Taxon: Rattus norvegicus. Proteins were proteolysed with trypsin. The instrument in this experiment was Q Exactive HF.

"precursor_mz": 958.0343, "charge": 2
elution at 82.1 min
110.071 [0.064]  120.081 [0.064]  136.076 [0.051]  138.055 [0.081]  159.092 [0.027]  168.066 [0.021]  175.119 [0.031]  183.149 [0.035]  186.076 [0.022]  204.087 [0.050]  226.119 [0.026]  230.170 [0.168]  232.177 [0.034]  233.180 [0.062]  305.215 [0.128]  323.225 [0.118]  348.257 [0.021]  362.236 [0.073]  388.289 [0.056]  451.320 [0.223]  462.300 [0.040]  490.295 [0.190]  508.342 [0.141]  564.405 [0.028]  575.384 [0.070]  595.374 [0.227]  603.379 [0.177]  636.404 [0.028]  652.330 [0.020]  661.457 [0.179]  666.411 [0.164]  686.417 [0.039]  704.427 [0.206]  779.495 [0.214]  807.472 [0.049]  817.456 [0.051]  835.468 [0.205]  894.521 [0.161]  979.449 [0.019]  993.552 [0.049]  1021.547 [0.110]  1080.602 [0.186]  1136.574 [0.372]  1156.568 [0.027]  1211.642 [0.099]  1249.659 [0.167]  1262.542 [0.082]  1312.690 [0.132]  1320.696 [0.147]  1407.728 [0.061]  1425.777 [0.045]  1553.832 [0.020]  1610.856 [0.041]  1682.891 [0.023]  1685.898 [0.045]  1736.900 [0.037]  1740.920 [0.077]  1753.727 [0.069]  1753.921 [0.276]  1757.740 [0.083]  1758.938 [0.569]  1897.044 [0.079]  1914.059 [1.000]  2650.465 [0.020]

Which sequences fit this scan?
[TMTpro]-GQITMWDLASGK[TMTpro] (99%)

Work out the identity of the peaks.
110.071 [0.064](unknown)  120.081 [0.064](unknown)  136.076 [0.051](unknown)  138.055 [0.081](unknown)  159.092 [0.027](immonium W)  168.066 [0.021](unknown)  175.119 [0.031](unknown)  183.149 [0.035](unknown)  186.076 [0.022](unknown)  204.087 [0.050](unknown)  226.119 [0.026](unknown)  230.170 [0.168](unknown)  232.177 [0.034](unknown)  233.180 [0.062](unknown)  305.215 [0.128](whole tag)  323.225 [0.118](unknown)  348.257 [0.021](unknown)  362.236 [0.073](b_1)  388.289 [0.056](unknown)  451.320 [0.223](y_1)  462.300 [0.040](a_2)  490.295 [0.190](b_2)  508.342 [0.141](y_2)  564.405 [0.028](unknown)  575.384 [0.070](a_3)  595.374 [0.227](y_3)  603.379 [0.177](b_3)  636.404 [0.028](unknown)  652.330 [0.020](unknown)  661.457 [0.179](unknown)  666.411 [0.164](y_4)  686.417 [0.039](b_4-H2O)  704.427 [0.206](b_4)  779.495 [0.214](y_5)  807.472 [0.049](a_5)  817.456 [0.051](b_5-H2O)  835.468 [0.205](b_5)  894.521 [0.161](y_6)  979.449 [0.019](unknown)  993.552 [0.049](a_6)  1021.547 [0.110](b_6)  1080.602 [0.186](y_7)  1136.574 [0.372](b_7)  1156.568 [0.027](unknown)  1211.642 [0.099](y_8)  1249.659 [0.167](b_8)  1262.542 [0.082](unknown)  1312.690 [0.132](y_9)  1320.696 [0.147](b_9)  1407.728 [0.061](b_10)  1425.777 [0.045](y_10)  1553.832 [0.020](y_11)  1610.856 [0.041](unknown)  1682.891 [0.023](unknown)  1685.898 [0.045](unknown)  1736.900 [0.037](unknown)  1740.920 [0.077](unknown)  1753.727 [0.069](unknown)  1753.921 [0.276](unknown)  1757.740 [0.083](unknown)  1758.938 [0.569](unknown)  1897.044 [0.079](unknown)  1914.059 [1.000](unknown)  2650.465 [0.020](unknown)

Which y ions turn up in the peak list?
y1, y2, y3, y4, y5, y6, y7, y8, y9, y10 and y11.

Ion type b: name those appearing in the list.
b1, b2, b3, b4, b5, b6, b7, b8, b9 and b10.

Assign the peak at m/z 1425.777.
mz=1425.777; ion=y_10; description=the last 10 residues (ITMWDLASGK), charge 1+